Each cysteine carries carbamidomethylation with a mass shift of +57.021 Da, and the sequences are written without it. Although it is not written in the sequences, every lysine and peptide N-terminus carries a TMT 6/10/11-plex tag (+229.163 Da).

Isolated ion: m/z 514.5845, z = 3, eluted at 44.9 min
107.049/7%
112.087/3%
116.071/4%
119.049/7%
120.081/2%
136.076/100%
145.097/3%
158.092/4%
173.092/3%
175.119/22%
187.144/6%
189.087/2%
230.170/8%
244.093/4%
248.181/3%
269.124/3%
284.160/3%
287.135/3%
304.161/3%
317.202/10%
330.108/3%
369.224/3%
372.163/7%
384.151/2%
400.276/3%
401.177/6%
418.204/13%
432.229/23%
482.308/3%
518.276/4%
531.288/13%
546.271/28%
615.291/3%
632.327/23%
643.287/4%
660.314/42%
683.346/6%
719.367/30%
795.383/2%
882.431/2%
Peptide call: SDNNYSTLNER (near certain, 99%)
Modifications: only the fixed ones
Mass error: -0.2 ppm
Matched intensity: 77%
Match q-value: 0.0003
Annotation:
  136.076 immonium Y
  660.314 b4+
  719.367 y6+
  546.271 b3+
  432.229 b2+
  175.119 y1+
  418.204 y3+
  531.288 y4+
  317.202 b1+
  230.170 whole tag
  401.177 y3-NH3+
  643.287 b4-NH3+
  158.092 y1-NH3+
  244.093 int. NE
  518.276 a3+
  112.087 immonium R-NH3
  304.161 y2+
  287.135 y2-NH3+
  882.431 y7+
  189.087 int. ST

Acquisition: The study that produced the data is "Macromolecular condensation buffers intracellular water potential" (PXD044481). Organism(s): Mus musculus. Peptides were produced with trypsin as the protease. MS2 spectra: HCD, acquired on Q Exactive.